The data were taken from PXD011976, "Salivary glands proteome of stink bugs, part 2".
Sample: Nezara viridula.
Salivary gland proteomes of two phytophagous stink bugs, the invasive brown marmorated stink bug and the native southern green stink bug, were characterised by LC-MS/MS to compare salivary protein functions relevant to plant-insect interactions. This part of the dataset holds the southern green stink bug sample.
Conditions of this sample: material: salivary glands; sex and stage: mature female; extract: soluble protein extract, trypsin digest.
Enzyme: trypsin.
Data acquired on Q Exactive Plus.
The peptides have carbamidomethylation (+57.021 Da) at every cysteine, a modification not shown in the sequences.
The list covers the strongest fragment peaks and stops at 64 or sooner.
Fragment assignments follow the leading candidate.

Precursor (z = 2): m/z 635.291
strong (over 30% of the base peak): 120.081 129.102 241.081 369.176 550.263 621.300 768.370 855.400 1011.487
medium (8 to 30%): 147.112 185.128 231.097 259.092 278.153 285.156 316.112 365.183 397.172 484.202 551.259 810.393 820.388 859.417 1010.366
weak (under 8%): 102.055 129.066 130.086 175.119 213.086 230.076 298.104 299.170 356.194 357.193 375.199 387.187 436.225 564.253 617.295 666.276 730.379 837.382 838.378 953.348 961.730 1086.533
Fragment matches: 102.055 = a1, 120.081 = immonium F, 129.066 = internal AG, 129.102 = y1-H2O, 130.086 = y1-NH3, 147.112 = y1, 231.097 = a2, 241.081 = b2-H2O, 259.092 = b2, 278.153 = y2, 298.104 = b3-H2O, 316.112 = b3, 365.183 = y3, 397.172 = b4-H2O, 484.202 = b5-H2O, 550.263 = y5, 621.300 = y6, 768.370 = y7, 837.382 = y8-H2O, 838.378 = y8-NH3, 855.400 = y8, 1011.487 = y10
Assignment: EEGVSFAGQSMK (0.99)
Formula: C53H84N14O20S; Matched intensity: 68%; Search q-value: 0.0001; Source protein: Ran GTPase-activating protein 1 (NEZAVI_LOCUS5708, A0A9P0EFB4); Location: 23-34; Residues whose order the peaks leave open: G8-Q9